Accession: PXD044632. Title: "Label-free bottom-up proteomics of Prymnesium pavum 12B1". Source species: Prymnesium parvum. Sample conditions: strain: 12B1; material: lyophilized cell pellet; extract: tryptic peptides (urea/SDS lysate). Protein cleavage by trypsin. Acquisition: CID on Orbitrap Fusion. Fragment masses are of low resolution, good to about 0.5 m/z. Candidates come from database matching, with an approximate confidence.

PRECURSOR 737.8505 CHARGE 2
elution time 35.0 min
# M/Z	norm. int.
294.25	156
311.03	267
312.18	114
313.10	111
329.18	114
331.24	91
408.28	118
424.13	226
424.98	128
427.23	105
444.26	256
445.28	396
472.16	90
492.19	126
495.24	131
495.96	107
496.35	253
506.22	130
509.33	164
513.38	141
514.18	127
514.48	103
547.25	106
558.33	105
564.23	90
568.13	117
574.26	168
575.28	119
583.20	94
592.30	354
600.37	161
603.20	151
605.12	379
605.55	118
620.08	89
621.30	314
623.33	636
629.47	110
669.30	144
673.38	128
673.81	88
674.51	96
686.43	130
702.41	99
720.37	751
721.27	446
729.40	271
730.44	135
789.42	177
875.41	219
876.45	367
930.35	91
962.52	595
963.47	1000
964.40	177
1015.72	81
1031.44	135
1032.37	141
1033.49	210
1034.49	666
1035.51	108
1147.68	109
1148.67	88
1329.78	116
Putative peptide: EAQLASSDDNPTVK
Estimated probability: 99%
Modified residues: none | Molecular formula: C60H99N17O26 | Precursor mass error: -5.6 ppm | Protein: ODAD1 central coiled coil region domain-containing protein (AB1Y20_016491, A0AB34ICS3) | Protein's organism: Prymnesium parvum
Ions assigned: y9 = 962.52 | y4 = 444.26 | y8 = 875.41 | y10 = 1033.49 | b6 = 600.37 | b7-H2O = 669.30 | b5 = 513.38 | b10 = 1031.44 | b5-H2O = 495.24 | y6 = 673.38 | b3 = 329.18 | y5 = 558.33 | y4-NH3 = 427.23 | b6-NH3 = 583.20